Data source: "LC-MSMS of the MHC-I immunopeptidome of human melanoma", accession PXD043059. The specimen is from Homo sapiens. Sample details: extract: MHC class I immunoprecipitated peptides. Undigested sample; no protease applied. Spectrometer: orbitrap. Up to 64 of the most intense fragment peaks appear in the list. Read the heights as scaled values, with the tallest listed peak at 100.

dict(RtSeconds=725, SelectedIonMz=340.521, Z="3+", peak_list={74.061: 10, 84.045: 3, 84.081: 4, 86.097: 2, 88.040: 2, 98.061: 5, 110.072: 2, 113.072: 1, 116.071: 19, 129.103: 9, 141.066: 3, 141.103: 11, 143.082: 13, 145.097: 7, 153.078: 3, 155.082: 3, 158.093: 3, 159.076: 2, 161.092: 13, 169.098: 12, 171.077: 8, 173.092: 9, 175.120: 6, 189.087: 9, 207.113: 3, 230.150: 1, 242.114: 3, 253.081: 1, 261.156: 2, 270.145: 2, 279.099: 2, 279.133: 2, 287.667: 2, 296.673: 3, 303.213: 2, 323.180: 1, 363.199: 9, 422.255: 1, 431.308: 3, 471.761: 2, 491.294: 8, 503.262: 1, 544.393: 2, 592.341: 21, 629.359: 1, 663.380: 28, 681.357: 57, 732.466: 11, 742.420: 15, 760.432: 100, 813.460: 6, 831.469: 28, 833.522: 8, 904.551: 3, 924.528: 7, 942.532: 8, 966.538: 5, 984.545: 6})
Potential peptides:
#1 STAPATKTSR [firm, 99%]
Monoisotopic mass: 1018.5407 Da | Share of listed intensity explained: 63% | Bond coverage: 7 of 9 | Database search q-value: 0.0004 | Species: Homo sapiens
Labelled peaks: 175.12 is y1; 363.20 is y3; 491.29 is y4; 592.34 is y5; 296.67 is y5++; 663.38 is y6; 760.43 is y7; 831.47 is y8; 189.09 is b2; 158.09 is y1-NH3; 287.67 is y5-H2O++; 742.42 is y7-H2O; 813.46 is y8-H2O; 171.08 is b2-H2O; 242.11 is b3-H2O; 161.09 is a2; 141.10 is int AP-CO; 145.10 is int TA-CO; 155.08 is int TA-H2O; 169.10 is int AP; 173.09 is int TA; 230.15 is int TK; 270.15 is int TAP; 74.06 is Imm-T; 84.08 is Imm-K-NH3